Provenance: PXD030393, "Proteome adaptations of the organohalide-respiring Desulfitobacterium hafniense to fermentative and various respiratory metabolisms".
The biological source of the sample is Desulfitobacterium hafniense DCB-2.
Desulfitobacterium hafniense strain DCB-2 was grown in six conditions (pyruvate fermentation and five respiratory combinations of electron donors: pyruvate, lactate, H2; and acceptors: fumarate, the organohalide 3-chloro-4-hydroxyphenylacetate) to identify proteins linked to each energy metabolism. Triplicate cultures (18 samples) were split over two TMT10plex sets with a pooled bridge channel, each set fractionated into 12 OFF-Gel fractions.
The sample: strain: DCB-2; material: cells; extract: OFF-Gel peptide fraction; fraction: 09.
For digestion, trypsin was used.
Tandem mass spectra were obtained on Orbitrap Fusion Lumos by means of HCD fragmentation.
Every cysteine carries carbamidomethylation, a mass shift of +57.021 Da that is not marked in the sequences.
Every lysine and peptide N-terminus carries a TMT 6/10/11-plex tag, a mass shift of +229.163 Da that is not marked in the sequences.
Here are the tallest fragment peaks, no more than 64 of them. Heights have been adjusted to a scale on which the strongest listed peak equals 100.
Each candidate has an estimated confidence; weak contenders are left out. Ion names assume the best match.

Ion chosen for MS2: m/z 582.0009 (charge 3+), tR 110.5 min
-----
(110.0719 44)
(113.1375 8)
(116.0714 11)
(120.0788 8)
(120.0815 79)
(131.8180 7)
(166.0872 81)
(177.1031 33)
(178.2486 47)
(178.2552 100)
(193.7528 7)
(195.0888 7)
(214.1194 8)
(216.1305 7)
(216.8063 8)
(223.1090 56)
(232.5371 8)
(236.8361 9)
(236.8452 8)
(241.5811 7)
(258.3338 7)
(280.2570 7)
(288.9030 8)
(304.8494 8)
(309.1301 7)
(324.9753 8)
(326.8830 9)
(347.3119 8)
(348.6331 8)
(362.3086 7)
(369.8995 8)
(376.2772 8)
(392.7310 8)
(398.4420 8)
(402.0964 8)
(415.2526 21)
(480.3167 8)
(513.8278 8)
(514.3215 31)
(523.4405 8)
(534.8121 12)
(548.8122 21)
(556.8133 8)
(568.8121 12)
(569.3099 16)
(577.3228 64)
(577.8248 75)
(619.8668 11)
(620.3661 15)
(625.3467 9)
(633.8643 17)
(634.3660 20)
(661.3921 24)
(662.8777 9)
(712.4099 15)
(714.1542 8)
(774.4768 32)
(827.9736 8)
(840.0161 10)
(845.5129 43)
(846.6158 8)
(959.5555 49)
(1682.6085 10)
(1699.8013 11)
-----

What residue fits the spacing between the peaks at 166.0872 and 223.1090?
Delta = 57.0218; match: glycine (G) (residue mass 57.0215).

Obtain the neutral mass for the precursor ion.
It is 1742.981 Da, since (m/z − 1.00728) × 3 gives that value.

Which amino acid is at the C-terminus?
Phenylalanine (F)

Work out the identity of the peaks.
y(1) +F (166.0872); y(2) +G (223.1090); b(2) +NA (415.2526); b(3) +V (514.3215); b(4) +F (661.3921); b(5) +L (774.4768); b(6) +A (845.5129); b(7) +N (959.5555); b(8)++ +H (548.8122); b(9)++ +G (577.3228); b(10)++ +L (633.8643); b(9)-NH3++ (568.8121); b(10)-NH3++ (625.3467); internal HG (195.0888); internal GVG (214.1194); internal NHG (309.1301); H immonium (110.0719); F immonium (120.0815); b(9)-NH3++ isotope (569.3099); b(9)++ isotope (577.8248); b(10)++ isotope (634.3660)

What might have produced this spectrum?
NAVFLANHGLVGVGF 99%

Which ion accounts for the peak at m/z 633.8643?
m/z 633.8643 corresponds to b(10)++, i.e. the first 10 residues (NAVFLANHGL), charge 2+.

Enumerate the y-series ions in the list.
y1 and y2.